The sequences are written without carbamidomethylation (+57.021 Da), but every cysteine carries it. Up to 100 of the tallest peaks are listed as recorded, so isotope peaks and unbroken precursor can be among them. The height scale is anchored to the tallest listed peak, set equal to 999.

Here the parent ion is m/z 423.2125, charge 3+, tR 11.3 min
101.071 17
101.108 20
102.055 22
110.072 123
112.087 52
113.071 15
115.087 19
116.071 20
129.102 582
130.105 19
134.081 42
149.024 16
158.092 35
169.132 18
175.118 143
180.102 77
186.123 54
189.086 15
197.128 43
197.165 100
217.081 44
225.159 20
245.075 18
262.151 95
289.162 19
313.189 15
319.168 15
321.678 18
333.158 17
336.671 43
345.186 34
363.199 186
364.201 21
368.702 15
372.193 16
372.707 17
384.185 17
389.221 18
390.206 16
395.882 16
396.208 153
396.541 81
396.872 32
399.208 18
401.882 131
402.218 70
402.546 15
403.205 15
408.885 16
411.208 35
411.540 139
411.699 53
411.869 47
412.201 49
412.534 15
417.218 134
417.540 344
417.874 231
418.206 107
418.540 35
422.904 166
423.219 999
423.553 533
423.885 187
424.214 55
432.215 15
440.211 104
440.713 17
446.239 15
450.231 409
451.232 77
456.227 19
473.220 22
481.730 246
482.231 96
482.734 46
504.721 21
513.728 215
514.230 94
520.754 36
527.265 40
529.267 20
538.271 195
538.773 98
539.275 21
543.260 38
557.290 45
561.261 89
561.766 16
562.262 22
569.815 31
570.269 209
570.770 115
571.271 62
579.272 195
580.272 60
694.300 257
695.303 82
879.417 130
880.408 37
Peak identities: 175.12 = y(1), 262.15 = y(2), 363.20 = y(3), 450.23 = y(4), 579.27 = y(5), 694.30 = y(6), 411.70 = y(7)++, 879.42 = y(8), 440.21 = y(8)++, 513.73 = y(9)++, 570.27 = y(10)++, 389.22 = b(3), 446.24 = b(4), 345.19 = b(6)++, 158.09 = y(1)-NH3, 432.22 = y(4)-H2O, 561.26 = y(5)-H2O, 481.73 = y(9)-CH4SO++, 504.72 = y(9)-H2O++, 538.27 = y(10)-CH4SO++, 225.16 = b(2)-NH3, 372.19 = b(3)-NH3, 336.67 = b(6)-NH3++, 101.11 = a(1), 401.88 = p-CH4SO+++, 417.54 = p-NH3+++, 186.12 = internal GK, 189.09 = internal ST, 217.08 = internal ES, 245.08 = internal DE, 333.16 = internal M[Oxidation]GK, 102.06 = immonium E, 112.09 = immonium R-NH3, 364.20 = y(3) isotope, 402.22 = p-CH4SO+++ isotope, 412.20 = y(7)++ isotope, 417.87 = p-NH3+++ isotope, 418.21 = p-NH3+++ 2nd isotope, 418.54 = p-NH3+++ 3rd isotope, 440.71 = y(8)++ isotope, 451.23 = y(4) isotope, 482.23 = y(9)-CH4SO++ isotope, 482.73 = y(9)-CH4SO++ 2nd isotope, 514.23 = y(9)++ isotope, 538.77 = y(10)-CH4SO++ isotope, 539.28 = y(10)-CH4SO++ 2nd isotope, 562.26 = y(5)-H2O isotope, 570.77 = y(10)++ isotope, 571.27 = y(10)++ 2nd isotope, 580.27 = y(5) isotope, 695.30 = y(6) isotope
Matches: {"KLM[Oxidation]GKDESTSR": 0.99}
Modified residues: oxidation on M3 | Error: -6.4 ppm | Share of listed intensity explained: 53% | Organism: Homo sapiens | Residues whose order the peaks leave open: none

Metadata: This sample is of Homo sapiens origin. Conditions of this sample: strain: HCC1143; material: cells; extract: HLA class I bound peptides (immunoprecipitation); method: Q Exactive. The fragments were produced by HCD.